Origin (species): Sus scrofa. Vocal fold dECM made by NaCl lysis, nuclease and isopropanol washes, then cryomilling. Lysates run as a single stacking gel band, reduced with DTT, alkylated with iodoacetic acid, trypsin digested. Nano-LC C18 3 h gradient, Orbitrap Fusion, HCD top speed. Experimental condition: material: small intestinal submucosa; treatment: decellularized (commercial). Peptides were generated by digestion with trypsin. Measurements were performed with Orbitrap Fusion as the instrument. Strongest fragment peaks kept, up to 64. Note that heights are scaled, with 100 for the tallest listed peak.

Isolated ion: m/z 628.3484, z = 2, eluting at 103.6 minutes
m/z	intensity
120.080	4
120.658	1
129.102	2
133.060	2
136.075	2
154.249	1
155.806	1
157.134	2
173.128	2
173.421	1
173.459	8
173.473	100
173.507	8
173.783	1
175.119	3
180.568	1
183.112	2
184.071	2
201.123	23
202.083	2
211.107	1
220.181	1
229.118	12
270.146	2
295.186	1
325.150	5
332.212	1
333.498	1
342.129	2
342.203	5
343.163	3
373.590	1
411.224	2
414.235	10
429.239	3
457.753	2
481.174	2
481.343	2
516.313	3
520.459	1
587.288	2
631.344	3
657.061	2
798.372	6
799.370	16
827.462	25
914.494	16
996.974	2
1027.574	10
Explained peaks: 175.119 is y(1) +R, 516.313 is y(4) +IID, 631.344 is y(5) +D, 827.462 is y(7) +PV, 414.235 is y(7)++, 914.494 is y(8) +S, 457.753 is y(8)++, 1027.574 is y(9) +L, 229.118 is b(2) +DI, 342.203 is b(3) +L, 429.239 is b(4) +S, 211.107 is b(2)-H2O, 411.224 is b(4)-H2O, 201.123 is a(2)
Candidates:
1. DILSPVDIIDR - 99%
Chemical formula: C55H94N14O19
Calculated monoisotopic mass: 1254.6820 Da
Matched intensity: 38%
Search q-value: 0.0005
From protein: Phospholipid phosphatase 3 (PLPP3, A0A8D1VLG0)
Residues: 306-316
Species: Sus scrofa
Order taken from the database: D1-I2, P5-V6, I8-D10